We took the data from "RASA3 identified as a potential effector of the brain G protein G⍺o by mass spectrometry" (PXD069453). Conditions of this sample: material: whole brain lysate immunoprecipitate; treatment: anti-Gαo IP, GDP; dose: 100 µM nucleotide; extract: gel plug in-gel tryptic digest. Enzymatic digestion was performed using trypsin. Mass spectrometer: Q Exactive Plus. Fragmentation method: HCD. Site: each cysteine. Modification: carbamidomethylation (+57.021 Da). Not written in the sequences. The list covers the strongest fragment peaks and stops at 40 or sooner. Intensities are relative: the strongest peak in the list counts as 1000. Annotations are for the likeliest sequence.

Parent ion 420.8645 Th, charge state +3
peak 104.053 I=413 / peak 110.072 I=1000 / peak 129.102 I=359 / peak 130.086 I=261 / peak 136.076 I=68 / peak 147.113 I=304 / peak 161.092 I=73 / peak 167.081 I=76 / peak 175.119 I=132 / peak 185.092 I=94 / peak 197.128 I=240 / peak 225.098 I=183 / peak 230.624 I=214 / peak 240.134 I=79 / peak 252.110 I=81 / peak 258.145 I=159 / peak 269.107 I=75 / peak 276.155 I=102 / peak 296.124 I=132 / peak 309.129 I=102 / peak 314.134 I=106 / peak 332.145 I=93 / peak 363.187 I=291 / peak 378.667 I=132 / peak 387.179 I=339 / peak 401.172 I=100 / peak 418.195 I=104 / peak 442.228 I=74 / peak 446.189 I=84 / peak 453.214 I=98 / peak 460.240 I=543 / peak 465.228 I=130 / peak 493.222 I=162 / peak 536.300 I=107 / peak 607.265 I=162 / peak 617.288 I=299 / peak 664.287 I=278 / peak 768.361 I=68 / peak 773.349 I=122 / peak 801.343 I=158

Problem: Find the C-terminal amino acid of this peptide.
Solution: That is lysine (K).

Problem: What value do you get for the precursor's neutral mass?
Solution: 1259.572 Da, which is the difference m/z − 1.00728 multiplied by 3.

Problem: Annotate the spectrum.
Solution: 147.113 [y1+ +K], 276.155 [y2+ +E], 363.187 [y3+ +S], 460.240 [y4+ +P], 230.624 [y4++], 768.361 [y7+ +NGH], 453.214 [y8++ +H], 493.222 [b4+], 607.265 [b5+ +N], 664.287 [b6+ +G], 801.343 [b7+ +H], 401.172 [b7++], 129.102 [y1-H2O+], 130.086 [y1-NH3+], 258.145 [y2-H2O+], 442.228 [y4-H2O+], 197.128 [a2+], 465.228 [a4+], 773.349 [a7+], 167.081 [int. PS-H2O], 185.092 [int. PS], 252.110 [int. HN], 269.107 [int. MH], 296.124 [int. PSE-H2O], 309.129 [int. HNG], 314.134 [int. PSE], 446.189 [int. HNGH], 104.053 [M immonium], 110.072 [H immonium]

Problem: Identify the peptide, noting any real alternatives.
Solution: (-17.03)-QLMHNGHPSEK
Estimated probability: 0.99

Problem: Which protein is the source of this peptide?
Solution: Spectrin beta chain, non-erythrocytic 1 (Sptbn1, Q62261), residues 914 to 924.

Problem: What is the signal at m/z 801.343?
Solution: The peak at m/z 801.343 belongs to b7+, i.e. the first 7 residues (QLMHNGH), charge 1+.